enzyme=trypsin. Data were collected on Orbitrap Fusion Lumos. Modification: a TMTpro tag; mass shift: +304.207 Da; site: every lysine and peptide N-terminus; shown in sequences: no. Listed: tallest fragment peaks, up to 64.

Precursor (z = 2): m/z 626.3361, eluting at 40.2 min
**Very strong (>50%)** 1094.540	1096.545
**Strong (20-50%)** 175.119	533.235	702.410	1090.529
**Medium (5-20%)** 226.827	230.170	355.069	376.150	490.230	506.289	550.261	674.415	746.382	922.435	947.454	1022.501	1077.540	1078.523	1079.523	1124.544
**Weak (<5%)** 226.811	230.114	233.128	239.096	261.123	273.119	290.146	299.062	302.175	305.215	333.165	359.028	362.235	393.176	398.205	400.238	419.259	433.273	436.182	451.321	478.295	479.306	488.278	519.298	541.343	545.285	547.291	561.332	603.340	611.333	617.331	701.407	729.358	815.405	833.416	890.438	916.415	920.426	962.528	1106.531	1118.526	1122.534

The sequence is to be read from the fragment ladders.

Charge 2+ and m/z 626.3361 put the neutral mass of the precursor at 1250.658 Da.

For the y series, read from the C-terminus and start from water plus a proton (19.018):
y1 175.119: +156.101 = R
y2 290.146: +115.027 = D
y4 550.261: +260.115 = a gap that fits L/I + M(+15.99), or P + Y (order open)
y6 746.382: +196.121 = a gap that fits P + V (order open)
y7 833.416: +87.034 = S
y8 890.438: +57.022 = G
Gap from the last y ion to MH+: 361.23 = G with the terminal +304.21

For the b series, read from the N-terminus and start from a proton (1.007):
b1 362.235: +361.228 = G with the terminal +304.21
b2 419.259: +57.024 = G
b3 506.289: +87.030 = S
b4 603.340: +97.051 = P
b5 702.410: +99.070 = V
b7 962.528: +260.118 = a gap that fits L/I + M(+15.99), or P + Y (order open)
Gap between the last b ion and the whole peptide (MH+, less water): 271.13 = a gap that fits D + R (order open)

These singly charged ions give only part of the sequence: GGSPV[gap 260.118]DR.

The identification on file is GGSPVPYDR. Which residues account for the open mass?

260.118 = PY (calculated 260.116)
Calculated mass 1250.658 Da; observed 1250.658 Da.

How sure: secure, 99%
What each peak is: 175.119 (y1), 273.119 (y2-NH3), 290.146 (y2), 305.215 (cleaved tag), 362.235 (b1), 376.150 (int(PYD)), 419.259 (b2), 436.182 (y3-NH3), 478.295 (a3), 488.278 (b3-H2O), 506.289 (b3), 533.235 (y4-NH3), 550.261 (y4), 603.340 (b4), 617.331 (parent-H2O^2), 674.415 (a5), 702.410 (b5), 729.358 (y6-NH3), 746.382 (y6), 815.405 (y7-H2O), 833.416 (y7), 890.438 (y8), 962.528 (b7)